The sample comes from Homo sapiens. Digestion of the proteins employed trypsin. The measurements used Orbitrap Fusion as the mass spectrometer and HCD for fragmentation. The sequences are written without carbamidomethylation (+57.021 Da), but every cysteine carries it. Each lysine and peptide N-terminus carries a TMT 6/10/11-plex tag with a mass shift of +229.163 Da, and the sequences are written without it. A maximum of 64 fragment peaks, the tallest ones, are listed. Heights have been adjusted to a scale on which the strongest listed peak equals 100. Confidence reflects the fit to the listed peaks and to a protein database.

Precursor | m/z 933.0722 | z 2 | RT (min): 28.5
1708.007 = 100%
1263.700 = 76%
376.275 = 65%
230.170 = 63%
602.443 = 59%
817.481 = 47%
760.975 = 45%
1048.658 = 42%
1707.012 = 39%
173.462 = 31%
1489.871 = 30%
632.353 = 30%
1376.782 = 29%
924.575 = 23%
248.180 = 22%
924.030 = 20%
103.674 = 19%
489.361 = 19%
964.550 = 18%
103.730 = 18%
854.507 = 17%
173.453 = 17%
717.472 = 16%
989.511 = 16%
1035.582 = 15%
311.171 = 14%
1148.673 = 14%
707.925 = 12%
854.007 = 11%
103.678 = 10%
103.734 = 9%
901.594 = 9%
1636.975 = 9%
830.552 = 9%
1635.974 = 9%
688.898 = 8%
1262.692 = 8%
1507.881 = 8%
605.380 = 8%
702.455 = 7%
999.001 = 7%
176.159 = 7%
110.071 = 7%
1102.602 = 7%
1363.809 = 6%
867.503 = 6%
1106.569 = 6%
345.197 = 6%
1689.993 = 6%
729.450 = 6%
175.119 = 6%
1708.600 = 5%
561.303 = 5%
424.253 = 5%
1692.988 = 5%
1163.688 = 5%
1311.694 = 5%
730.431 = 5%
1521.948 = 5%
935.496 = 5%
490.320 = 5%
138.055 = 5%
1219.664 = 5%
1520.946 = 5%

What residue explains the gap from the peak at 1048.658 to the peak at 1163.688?
Difference 115.030, in line with aspartate (D) (residue mass 115.027).

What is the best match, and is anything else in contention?
#1 DKDFAIDIIK (confidence 0.99)

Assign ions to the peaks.
230.17 is whole tag; 345.20 is b1; 376.28 is y1; 489.36 is y2; 602.44 is y3; 632.35 is b7++; 688.90 is b8++; 702.46 is b2; 717.47 is y4; 760.98 is y9++; 817.48 is b3; 830.55 is y5; 901.59 is y6; 964.55 is b4; 1035.58 is b5; 1048.66 is y7; 1148.67 is b6; 1163.69 is y8; 1263.70 is b7; 1376.78 is b8; 1489.87 is b9; 1520.95 is y9; 1521.95 is y9 13C

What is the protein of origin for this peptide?
Inorganic pyrophosphatase (PPA1, Q15181), residues 212 to 221.